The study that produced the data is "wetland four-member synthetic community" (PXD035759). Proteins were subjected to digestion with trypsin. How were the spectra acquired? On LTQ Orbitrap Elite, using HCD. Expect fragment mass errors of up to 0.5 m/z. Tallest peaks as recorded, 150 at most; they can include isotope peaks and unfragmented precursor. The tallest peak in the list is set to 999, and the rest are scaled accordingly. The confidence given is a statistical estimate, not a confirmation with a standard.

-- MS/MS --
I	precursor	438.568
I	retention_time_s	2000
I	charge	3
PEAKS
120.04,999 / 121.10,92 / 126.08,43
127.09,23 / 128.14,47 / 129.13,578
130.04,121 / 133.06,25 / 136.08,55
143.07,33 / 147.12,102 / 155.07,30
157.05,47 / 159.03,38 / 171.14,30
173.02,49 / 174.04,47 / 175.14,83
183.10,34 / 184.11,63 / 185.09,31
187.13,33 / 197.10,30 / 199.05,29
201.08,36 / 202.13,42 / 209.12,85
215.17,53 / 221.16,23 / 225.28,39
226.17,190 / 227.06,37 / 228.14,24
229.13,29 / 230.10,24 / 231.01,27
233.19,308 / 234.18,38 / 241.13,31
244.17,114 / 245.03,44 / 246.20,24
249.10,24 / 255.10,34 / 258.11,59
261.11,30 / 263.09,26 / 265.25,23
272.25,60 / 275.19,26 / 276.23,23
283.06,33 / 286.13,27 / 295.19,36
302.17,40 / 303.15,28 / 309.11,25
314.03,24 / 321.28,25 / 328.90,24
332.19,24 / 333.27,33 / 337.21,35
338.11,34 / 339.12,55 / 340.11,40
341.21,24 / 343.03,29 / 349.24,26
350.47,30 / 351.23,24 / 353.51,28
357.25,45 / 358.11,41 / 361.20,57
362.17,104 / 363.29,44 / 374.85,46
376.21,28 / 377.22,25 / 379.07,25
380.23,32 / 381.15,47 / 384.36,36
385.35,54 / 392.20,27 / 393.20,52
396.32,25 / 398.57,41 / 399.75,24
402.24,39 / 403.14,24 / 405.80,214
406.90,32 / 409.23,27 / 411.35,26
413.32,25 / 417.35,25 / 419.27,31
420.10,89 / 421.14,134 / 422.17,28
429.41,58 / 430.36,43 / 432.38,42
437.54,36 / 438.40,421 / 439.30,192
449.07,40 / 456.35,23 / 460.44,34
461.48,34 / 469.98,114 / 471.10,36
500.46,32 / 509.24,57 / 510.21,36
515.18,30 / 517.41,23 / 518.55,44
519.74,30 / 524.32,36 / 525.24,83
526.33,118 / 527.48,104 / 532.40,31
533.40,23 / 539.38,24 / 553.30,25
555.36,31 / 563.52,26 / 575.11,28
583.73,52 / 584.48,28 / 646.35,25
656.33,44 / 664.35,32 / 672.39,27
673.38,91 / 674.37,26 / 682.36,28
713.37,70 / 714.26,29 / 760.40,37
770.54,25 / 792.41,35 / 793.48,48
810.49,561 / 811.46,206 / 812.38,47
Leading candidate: FIDKPGFFSQK
Estimated probability: 99%
Other contenders: none
Mods: none
Explained intensity: 36%
Bond coverage: 8 of 10
Taxon: Ruminiclostridium cellulolyticum
Neutral mass: 1312.682 Da
Peptide ends: one end was not made by the enzyme
Order not shown by the fragments: F1-D3
Marked peaks:
147.12  y1
275.19  y2
362.17  y3
509.24  y4
656.33  y5
713.37  y6
810.49  y7
405.80  y7²⁺
469.98  y8²⁺
376.21  b3
129.13  y1-H2O
233.19  a2
120.04  immonium F
714.26  y6 iso1
811.46  y7 iso1